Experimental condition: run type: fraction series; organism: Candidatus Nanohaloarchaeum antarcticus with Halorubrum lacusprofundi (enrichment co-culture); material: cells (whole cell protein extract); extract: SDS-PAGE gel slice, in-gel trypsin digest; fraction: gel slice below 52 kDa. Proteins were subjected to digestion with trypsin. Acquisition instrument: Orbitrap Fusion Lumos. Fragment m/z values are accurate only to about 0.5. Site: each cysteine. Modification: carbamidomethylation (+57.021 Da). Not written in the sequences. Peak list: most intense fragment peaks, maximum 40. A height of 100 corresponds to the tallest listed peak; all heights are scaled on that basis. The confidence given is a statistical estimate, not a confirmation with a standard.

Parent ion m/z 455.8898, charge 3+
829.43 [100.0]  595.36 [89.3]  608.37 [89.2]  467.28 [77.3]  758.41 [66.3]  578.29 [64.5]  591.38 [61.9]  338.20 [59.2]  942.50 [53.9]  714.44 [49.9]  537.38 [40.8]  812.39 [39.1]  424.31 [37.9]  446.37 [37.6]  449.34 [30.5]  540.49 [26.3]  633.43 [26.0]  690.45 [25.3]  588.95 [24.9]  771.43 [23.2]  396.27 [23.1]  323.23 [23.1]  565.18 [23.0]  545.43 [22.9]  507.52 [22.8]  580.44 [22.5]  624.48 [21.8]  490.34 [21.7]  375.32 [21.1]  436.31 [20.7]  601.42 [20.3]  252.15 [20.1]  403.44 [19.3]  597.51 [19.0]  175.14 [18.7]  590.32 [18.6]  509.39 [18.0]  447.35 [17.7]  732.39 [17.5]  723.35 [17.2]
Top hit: TANHIAYQEYR
Certainty: confident
Modified residues: none; Explained intensity: 56%; Bond coverage: 9 of 10; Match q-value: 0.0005; Observed mass: 1364.648 Da
Fragment ions: [(175.14, "y1"), (338.20, "y2"), (396.27, "a4"), (424.31, "b4"), (467.28, "y3"), (537.38, "b5"), (540.49, "y8(2+)"), (578.29, "y4-NH3"), (590.32, "b6-H2O"), (595.36, "y4"), (597.51, "y9(2+)"), (608.37, "b6"), (758.41, "y5"), (771.43, "b7"), (829.43, "y6"), (942.50, "y7")]